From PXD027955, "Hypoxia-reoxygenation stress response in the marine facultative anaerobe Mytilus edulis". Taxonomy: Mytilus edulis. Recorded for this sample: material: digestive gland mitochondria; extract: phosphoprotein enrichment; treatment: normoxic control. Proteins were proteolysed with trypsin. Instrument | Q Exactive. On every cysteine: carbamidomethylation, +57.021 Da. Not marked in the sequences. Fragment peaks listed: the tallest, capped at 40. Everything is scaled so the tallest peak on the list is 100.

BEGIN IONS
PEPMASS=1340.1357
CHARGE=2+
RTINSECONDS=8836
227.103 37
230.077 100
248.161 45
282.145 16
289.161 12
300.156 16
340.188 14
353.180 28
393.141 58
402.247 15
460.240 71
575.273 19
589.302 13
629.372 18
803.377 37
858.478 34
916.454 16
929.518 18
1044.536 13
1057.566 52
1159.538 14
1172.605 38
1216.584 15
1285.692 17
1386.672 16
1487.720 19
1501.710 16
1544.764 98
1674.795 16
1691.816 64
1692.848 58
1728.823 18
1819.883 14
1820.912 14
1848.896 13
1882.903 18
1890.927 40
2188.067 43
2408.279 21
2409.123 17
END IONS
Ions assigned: 248.16 = y2 | 460.24 = y4 | 575.27 = y5 | 803.38 = y7 | 916.45 = y8 | 1386.67 = y12 | 1501.71 = y13 | 1848.90 = y16 | 2188.07 = y19 | 230.08 = b2 | 393.14 = b3 | 340.19 = internal PEI
Shortlist:
1) DNYVPEISFIDQNDIIEVDPDTK (99%)
Mass error: -1.1 ppm; Explained intensity: 37%; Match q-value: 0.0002; Protein match: Small ribosomal subunit protein eS17 (MEDL_10275, A0A8S3QLB0); Location: 115-137